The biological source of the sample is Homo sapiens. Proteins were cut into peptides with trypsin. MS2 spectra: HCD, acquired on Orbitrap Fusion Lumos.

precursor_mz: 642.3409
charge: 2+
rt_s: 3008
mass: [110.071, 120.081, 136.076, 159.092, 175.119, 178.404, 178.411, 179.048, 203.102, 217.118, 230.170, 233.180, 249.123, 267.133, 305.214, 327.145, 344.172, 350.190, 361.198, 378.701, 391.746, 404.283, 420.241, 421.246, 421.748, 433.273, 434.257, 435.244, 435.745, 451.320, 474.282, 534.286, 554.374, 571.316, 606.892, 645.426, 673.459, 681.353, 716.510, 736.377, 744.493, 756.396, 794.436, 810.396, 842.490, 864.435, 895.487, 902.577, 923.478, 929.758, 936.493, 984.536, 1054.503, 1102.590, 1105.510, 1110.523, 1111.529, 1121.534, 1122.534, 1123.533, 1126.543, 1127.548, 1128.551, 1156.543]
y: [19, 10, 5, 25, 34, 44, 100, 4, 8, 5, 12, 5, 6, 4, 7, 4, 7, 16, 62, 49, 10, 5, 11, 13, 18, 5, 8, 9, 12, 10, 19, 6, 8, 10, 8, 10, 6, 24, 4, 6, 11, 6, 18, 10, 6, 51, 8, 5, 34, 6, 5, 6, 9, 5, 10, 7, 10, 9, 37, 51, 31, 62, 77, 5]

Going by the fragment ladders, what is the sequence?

Given a precursor m/z of 642.3409 and a charge of 2+, the neutral mass equals 1282.667 Da.

Start at 19.018 (water plus a proton) and follow the y series from the C-terminus:
y1 175.119: +156.101 = R
y2 361.198: +186.079 = W
y(n) 864.435: +503.237 = a gap, not read here
Gap between the last y ion and the whole peptide (MH+): 419.24 = D with the terminal +304.21

b series, N-terminal residue first, counted from a proton (1.007):
b1 420.241: +419.234 = D with the terminal +304.21
b2 534.286: +114.045 = N
b3 681.353: +147.067 = F
b4 794.436: +113.083 = L/I
b5 923.478: +129.042 = E
MH+ less water exceeds the last b ion by 342.19, corresponding to maybe R + W; order not shown

This spectrum was matched to [TMTpro]-DNFLEWR, which has a computed mass of 1282.663 Da. The ladders do not distinguish L from I.

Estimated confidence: 98%
Fragment assignments:
361.198: y2
864.435: y6
923.478: b5
175.119: y1
159.092: Imm-W
681.353: b3
794.436: b4
420.241: b1
120.081: Imm-F
895.487: a5
344.172: y2-17
305.214: whole tag
534.286: b2